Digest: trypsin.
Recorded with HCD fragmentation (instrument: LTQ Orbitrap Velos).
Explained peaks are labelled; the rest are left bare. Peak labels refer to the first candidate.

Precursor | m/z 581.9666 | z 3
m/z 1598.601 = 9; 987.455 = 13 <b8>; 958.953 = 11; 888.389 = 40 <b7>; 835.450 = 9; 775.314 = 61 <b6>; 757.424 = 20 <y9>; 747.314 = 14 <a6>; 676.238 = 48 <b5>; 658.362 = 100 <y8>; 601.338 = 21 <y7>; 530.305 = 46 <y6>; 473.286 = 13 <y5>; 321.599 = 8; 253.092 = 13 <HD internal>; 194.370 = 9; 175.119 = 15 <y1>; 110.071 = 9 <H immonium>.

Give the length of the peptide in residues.
17 residues.

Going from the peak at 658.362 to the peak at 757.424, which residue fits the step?
A gap of 99.062 fits valine (V), residue mass 99.068.

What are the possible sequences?
MYEHDVIVVGAGGAGLR
Match confidence: 0.99

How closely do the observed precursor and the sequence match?
With a calculated m/z of 581.9664, the error comes to +0.3 ppm.

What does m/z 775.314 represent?
The ion b6 gives the peak at m/z 775.314; it corresponds to the first 6 residues (MYEHDV), charge 1+.